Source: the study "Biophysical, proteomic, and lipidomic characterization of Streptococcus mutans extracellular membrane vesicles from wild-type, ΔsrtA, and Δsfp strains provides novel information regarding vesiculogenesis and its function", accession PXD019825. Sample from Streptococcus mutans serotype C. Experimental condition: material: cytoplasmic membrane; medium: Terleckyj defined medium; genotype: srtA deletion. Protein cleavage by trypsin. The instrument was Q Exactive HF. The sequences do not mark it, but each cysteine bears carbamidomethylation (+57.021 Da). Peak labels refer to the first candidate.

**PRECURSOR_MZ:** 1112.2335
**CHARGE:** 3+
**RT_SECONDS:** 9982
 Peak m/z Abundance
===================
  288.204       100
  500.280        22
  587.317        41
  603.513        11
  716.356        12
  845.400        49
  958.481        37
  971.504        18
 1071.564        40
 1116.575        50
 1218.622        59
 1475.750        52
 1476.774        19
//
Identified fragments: 288.204 (y2), 500.280 (y4), 587.317 (y5), 716.356 (y6), 845.400 (y7), 958.481 (y8), 1071.564 (y9), 1218.622 (y10), 1475.750 (y13), 971.504 (b9)
Likeliest peptide: VLSEENSLVIFGDWAQAGSLFLIEESPDIR 90%
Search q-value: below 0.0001
Residues whose order the peaks leave open: V1-V9, I10-A17, G18-L20, P27-D28, I29-R30